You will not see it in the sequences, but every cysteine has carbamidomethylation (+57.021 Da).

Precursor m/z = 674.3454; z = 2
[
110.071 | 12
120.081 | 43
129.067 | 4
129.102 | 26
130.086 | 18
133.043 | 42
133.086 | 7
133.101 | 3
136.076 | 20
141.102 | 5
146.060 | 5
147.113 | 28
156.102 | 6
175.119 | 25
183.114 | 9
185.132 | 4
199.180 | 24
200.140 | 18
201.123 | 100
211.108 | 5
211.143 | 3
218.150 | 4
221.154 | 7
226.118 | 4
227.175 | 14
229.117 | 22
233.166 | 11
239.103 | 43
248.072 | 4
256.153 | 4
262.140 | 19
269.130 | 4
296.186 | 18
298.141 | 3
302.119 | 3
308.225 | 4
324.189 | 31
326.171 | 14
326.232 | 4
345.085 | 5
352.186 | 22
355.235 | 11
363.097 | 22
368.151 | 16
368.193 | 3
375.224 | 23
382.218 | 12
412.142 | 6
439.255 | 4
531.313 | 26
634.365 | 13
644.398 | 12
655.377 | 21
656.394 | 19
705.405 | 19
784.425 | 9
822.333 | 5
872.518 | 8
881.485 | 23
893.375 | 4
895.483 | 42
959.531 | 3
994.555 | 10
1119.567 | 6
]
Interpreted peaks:
201.123	a2+
133.043	imm(C(cam))
147.113	y1+
129.102	y1-H2O+
531.313	y5+
375.224	y3+
363.097	int. CSD
229.117	b2+
262.140	y2+
130.086	y1-NH3+
644.398	y6+
872.518	y8+
1119.567	y10+
211.108	b2-H2O+
345.085	int. CSD-H2O
Call: DICSDILGVLDK
Chance of being right: 0.99
Mods: only the fixed ones
Chemical formula: C57H98N14O21S
Bonds covered: 7 of 11
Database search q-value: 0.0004
Observed mass: 1346.676 Da

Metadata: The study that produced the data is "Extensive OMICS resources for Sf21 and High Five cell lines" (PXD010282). Species listed for the study: Spodoptera frugiperda and Trichoplusia ni. Conditions of this sample: strain: Sf21; material: cells; extract: tryptic peptides, high pH reversed-phase prefractionated; method: MaxQuant Andromeda peak list, HCD FTMS. The sample was digested using trypsin. Fragment peaks have been charge-reduced to 1+ wherever their charge could be determined.